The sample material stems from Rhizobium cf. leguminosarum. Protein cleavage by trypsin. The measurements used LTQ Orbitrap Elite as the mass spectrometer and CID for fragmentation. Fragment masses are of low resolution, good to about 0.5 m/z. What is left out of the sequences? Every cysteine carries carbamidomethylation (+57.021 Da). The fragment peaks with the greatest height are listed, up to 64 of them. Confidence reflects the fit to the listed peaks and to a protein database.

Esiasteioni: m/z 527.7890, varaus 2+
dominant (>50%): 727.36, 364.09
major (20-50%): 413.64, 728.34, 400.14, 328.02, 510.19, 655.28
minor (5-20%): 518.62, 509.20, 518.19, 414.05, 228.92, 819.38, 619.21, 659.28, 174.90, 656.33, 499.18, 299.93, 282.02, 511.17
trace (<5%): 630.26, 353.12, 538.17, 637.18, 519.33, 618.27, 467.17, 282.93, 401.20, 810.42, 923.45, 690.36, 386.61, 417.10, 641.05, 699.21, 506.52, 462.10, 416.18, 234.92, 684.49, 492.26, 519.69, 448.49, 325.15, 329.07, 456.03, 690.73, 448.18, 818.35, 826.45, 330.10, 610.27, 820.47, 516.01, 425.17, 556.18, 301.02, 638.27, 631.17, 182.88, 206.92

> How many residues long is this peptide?
A total of 9 residues.

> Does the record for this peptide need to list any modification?
None.

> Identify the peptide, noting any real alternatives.
LDVPMVPQR
Confidence in the match: 99%
Not ruled out: none

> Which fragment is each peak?
727.36 (y(6)+); 364.09 (y(6)++); 413.64 (y(7)++); 728.34 (y(6)+ isotope); 400.14 (y(3)+); 328.02 (b(3)+); 655.28 (b(6)+); 518.62 (parent-H2O++); 228.92 (b(2)+); 656.33 (b(6)+ isotope); 499.18 (y(4)+); 630.26 (y(5)+); 538.17 (b(5)-H2O+); 637.18 (b(6)-H2O+); 401.20 (y(3)+ isotope); 923.45 (y(8)-H2O+); 826.45 (y(7)+); 425.17 (b(4)+); 556.18 (b(5)+); 638.27 (b(6)-H2O+ isotope); 631.17 (y(5)+ isotope)

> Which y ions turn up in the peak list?
y3, y4, y5, y6 and y7.

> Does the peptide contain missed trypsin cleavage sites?
None.

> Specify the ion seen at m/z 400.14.
What appears at m/z 400.14 is y(3)+, namely the last 3 residues (PQR), charge 1+.